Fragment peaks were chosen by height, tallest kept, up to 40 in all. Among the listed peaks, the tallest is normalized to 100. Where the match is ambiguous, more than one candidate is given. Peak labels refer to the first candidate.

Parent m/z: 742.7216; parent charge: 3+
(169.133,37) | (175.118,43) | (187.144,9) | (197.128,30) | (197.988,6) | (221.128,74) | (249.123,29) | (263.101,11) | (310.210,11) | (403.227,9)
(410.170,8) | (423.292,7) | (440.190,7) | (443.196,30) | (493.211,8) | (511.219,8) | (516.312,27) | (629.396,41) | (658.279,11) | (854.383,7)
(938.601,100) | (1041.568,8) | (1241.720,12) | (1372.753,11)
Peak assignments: 175.118 (y(1) +R), 403.227 (y(3) +LD), 516.312 (y(4) +I), 629.396 (y(5) +L), 938.601 (y(8) +PVL), 1241.720 (y(11) +DST), 1372.753 (y(12) +M), 249.123 (b(2) +TF), 511.219 (b(4) +FD), 658.279 (b(5) +F), 493.211 (b(4)-18), 221.128 (a(2)), 169.133 (PV-28 internal), 197.128 (PV internal), 263.101 (FD internal), 310.210 (PVL internal), 410.170 (FFD internal), 423.292 (PVLL internal), 443.196 (PVMD internal)
Suggested sequence: TFFDFPVMDSTPVLLILDR (99%)
Modifications: none
Molecular formula: C105H160N22O29S
Mass error: -0.6 ppm
Explained intensity: 93%
Bonds covered: 10 of 18
Source protein: Vacuolar protein sorting-associated protein 45 (VPS45, P38932)
Residues: 214-232
Measured neutral mass: 2225.143 Da

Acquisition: Origin (species): Saccharomyces cerevisiae. Experimental condition: material: whole cell lysate, affinity pulldown eluate; medium: YPD; time: mid-exponential phase. Protease: trypsin. The experiment used Q Exactive as its mass spectrometer.